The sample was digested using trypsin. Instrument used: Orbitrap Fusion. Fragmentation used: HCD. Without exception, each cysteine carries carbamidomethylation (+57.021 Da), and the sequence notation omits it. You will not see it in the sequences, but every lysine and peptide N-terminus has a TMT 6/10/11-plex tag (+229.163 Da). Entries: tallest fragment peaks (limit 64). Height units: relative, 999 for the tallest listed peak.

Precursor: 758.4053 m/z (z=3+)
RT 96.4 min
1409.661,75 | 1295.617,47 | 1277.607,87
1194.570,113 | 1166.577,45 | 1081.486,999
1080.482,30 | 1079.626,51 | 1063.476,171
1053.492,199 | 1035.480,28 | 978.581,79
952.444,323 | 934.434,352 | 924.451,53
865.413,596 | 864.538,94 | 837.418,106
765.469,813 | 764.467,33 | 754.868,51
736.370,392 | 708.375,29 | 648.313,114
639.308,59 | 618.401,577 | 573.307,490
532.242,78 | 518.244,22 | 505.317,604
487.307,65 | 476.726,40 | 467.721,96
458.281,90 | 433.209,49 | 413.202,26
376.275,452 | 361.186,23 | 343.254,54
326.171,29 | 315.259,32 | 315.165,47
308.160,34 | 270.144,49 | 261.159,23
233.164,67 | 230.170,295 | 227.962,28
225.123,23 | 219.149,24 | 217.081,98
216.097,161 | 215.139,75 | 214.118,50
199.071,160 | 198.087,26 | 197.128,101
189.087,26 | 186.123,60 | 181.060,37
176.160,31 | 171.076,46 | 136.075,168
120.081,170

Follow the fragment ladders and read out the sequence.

The precursor m/z of 758.4053 at charge 3+ translates to a neutral mass of 2272.194 Da.

y fragments, read from the C-terminus, starting with one water and one proton (19.018):
y1 376.275: +357.257 = K(+229.16)
y2 505.317: +129.042 = E
y3 618.401: +113.084 = L/I
y4 765.469: +147.068 = F
y5 864.538: +99.069 = V
y6 978.581: +114.043 = N
y7 1079.626: +101.045 = T
From the end of the y ladder to the whole peptide (MH+): 1193.58 = a gap that this step does not resolve

b ladder from the N-terminus, baseline proton = 1.007:
b1 343.254: +342.247 = L/I with the terminal +229.16
b2 458.281: +115.027 = D
b3 573.307: +115.026 = D
b4 736.370: +163.063 = Y
b5 865.413: +129.043 = E
b6 952.444: +87.031 = S
b7 1081.486: +129.042 = E
b8 1194.570: +113.084 = L/I
b9 1295.617: +101.047 = T
b10 1409.661: +114.044 = N

The sequence assigned to this spectrum is LDDYESEITNVFLEK, and its computed mass is 2272.188 Da. Note that the steps do not separate L from I.

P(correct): 99%
Peak assignments:
120.08 → immonium F
136.08 → immonium Y
186.12 → internal NV-CO
189.09 → internal ES-CO
197.13 → internal IT-H2O
198.09 → internal TN-H2O
199.07 → internal ES-H2O
214.12 → internal NV
215.14 → internal IT
216.10 → internal TN
217.08 → internal ES
230.17 → tag ion
233.16 → internal FL-CO
261.16 → internal FL
315.17 → internal TNV
315.26 → a1
343.25 → b1
361.19 → internal NVF
376.28 → y1
458.28 → b2
487.31 → y2-H2O
505.32 → y2
573.31 → b3
618.40 → y3
708.38 → a4
736.37 → b4
765.47 → y4
837.42 → a5
864.54 → y5
865.41 → b5
924.45 → a6
934.43 → b6-H2O
952.44 → b6
978.58 → y6
1053.49 → a7
1063.48 → b7-H2O
1079.63 → y7
1081.49 → b7
1166.58 → a8
1194.57 → b8
1277.61 → b9-H2O
1295.62 → b9
1409.66 → b10